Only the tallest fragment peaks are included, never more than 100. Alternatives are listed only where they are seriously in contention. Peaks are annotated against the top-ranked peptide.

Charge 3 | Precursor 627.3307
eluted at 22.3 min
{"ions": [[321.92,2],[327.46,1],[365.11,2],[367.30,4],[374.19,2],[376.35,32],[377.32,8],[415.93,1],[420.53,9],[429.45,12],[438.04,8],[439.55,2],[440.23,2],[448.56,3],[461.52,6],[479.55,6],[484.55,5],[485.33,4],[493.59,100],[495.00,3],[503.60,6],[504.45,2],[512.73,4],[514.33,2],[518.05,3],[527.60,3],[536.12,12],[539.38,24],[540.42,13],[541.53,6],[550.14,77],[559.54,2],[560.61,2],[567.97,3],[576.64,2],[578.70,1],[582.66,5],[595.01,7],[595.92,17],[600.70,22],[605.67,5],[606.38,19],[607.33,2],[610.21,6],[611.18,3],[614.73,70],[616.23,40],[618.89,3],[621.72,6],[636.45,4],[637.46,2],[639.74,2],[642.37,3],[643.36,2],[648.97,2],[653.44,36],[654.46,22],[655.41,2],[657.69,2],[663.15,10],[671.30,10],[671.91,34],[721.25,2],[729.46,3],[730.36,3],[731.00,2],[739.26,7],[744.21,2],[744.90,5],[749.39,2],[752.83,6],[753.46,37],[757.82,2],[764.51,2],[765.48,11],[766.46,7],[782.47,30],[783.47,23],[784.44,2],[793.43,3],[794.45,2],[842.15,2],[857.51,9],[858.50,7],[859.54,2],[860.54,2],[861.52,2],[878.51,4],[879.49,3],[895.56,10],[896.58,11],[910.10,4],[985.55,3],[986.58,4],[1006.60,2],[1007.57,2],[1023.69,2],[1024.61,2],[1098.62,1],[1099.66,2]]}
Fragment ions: 376.35 = y1 +K(tmt), 539.38 = y2 +Y, 653.44 = y3 +N, 782.47 = y4 +E, 895.56 = y5 +L, 1023.69 = y6 +Q, 367.30 = b1 +(tmt)-H, 514.33 = b2 +M(ox), 642.37 = b3 +Q, 729.46 = b4 +S, 857.51 = b5 +Q, 429.45 = b5(2+), 985.55 = b6 +Q, 493.59 = b6(2+), 1098.62 = b7 +L, 550.14 = b7(2+), 614.73 = b8(2+) +E, 671.30 = b9(2+) +N, 636.45 = y3-17, 765.48 = y4-17, 420.53 = b5-18(2+), 377.32 = y1 13C, 637.46 = y3-17 13C, 766.46 = y4-17 13C
Proposed sequence: (tmt)-HM(ox)QSQQLENYK(tmt)
How sure: 99%
Formula: C75[13C]8H132N20[15N]2O25S | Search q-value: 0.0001 | Protein: Dysbindin (DTNBP1, Q96EV8) | Position in protein: 149-159 | Measured neutral mass: 1878.970 Da

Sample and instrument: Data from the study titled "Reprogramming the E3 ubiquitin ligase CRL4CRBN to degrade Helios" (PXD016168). Organism of origin: Homo sapiens. Sample conditions: run type: fraction series; strain: Jurkat; material: cells; health: T-cell acute lymphoblastic leukemia cell line; time: 4 hours; tmt channels: vehicle (DMSO) x3, ALV1 1 µM, ALV2 1 µM; fraction: 8. Enzyme: trypsin. How were the spectra acquired? On Orbitrap Fusion Lumos, using CID. MS2 resolution: low (0.5 m/z tolerance).